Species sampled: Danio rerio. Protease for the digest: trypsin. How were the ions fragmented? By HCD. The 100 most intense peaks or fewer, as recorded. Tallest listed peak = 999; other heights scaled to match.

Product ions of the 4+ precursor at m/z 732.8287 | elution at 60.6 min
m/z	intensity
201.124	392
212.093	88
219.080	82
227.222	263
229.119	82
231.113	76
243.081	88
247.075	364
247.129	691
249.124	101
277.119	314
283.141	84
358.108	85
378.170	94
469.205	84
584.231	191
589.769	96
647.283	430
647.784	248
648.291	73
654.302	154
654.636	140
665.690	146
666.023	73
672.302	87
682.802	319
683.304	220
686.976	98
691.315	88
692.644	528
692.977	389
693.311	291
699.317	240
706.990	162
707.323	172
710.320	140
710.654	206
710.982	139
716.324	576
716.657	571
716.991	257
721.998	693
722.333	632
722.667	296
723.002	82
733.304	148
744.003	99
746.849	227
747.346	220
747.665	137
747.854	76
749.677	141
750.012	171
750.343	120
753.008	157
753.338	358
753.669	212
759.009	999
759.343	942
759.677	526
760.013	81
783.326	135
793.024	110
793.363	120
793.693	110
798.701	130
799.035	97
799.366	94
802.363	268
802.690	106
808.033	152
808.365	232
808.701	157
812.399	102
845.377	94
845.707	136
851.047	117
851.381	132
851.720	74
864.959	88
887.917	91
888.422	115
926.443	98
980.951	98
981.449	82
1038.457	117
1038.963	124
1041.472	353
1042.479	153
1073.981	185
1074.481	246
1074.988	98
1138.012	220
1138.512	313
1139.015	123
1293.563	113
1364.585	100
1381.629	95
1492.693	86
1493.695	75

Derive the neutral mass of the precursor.
First m/z − 1.00728, then × 4: 2927.286 Da.

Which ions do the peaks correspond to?
759.009	b21 3+
759.343	b21 3+ isotope
247.129	y2
716.324	b20 3+
716.657	b20 3+ isotope
692.644	b19 3+
759.677	b21 3+ 2nd isotope
647.283	b11 2+
692.977	b19 3+ isotope
247.075	internal-MD
1041.472	b9
682.802	b12 2+
277.119	internal-FE
1138.512	b21 2+ isotope
693.311	b19 3+ 2nd isotope
716.991	b20 3+ 2nd isotope
647.784	b11 2+ isotope
1074.481	b20 2+ isotope
699.317	b6
808.365	b22 3+ isotope
746.849	b13 2+
683.304	b12 2+ isotope
747.346	b13 2+ isotope
1138.012	b21 2+
584.231	internal-PGQGED
1073.981	b20 2+
808.701	b22 3+ 2nd isotope
654.302	b18 3+
1042.479	b9 isotope
808.033	b22 3+
654.636	b18 3+ isotope
851.381	b23 3+ isotope
1038.963	b19 2+ isotope
1139.015	b21 2+ 2nd isotope
1038.457	b19 2+
851.047	b23 3+
888.422	b16 2+ isotope
1293.563	b11
812.399	b7
249.124	internal-FE-CO
1364.585	b12
744.003	y20 3+
1074.988	b20 2+ 2nd isotope
926.443	b8
980.951	b18 2+
589.769	b10 2+
378.170	y3
887.917	b16 2+
1492.693	b13
283.141	internal-PGQ
469.205	internal-PGQGE
981.449	b18 2+ isotope
219.080	internal-MD-CO
229.119	y2-H2O
760.013	b21 3+ 3rd isotope
747.854	b13 2+ 2nd isotope
1493.695	b13 isotope
851.720	b23 3+ 2nd isotope
648.291	b11 2+ 2nd isotope

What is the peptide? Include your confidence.
RNEANNINN[Deamidated]HDAKPGQGEDAQFEMDI
Confidence: fairly high
Other possibilities: RNEANNIN[Deamidated]NHDAKPGQGEDAQFEMDI, very low
Too few site-determining ions to place the modification firmly.